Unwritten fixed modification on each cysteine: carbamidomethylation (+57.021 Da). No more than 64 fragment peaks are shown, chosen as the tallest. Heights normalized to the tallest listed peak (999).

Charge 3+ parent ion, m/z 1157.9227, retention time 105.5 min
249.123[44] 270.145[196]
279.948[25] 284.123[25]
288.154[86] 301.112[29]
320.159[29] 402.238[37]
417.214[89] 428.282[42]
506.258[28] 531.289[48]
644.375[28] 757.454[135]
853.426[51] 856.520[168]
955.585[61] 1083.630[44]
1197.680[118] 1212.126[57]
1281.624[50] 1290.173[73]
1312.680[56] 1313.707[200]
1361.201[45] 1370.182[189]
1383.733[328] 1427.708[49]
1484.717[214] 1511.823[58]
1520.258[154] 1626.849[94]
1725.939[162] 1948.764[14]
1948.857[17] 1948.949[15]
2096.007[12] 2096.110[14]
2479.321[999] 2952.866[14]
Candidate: SVTFANDCVGPEVEEIVNKADNGAVVLLENLR (very likely)
Mods: only the fixed ones; Elemental formula: C149H243N41O52S; Intensity explained: 37%; Measured neutral mass: 3470.746 Da
Matched peaks: 270.145 b3-H2O, 284.123 int. GPE, 288.154 b3, 301.112 int. AND, 320.159 int. TFA, 402.238 y3, 417.214 b4-H2O, 506.258 b5, 531.289 y4, 644.375 y5, 757.454 y6, 856.520 y7, 955.585 y8, 1083.630 y10, 1197.680 y11, 1383.733 y13, 1511.823 y14, 2096.110 y19

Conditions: Species sampled: Sordaria macrospora. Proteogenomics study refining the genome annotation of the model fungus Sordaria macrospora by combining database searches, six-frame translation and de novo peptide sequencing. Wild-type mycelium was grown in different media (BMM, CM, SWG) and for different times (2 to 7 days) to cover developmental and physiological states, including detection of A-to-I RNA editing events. The sample: strain: R19027 (wild type); genotype: wild type; genome: PRJNA391581; material: mycelium; time: 7 days; medium: BMM liquid medium; method: trypsin digestion, pH 8. Cleavage enzyme: trypsin.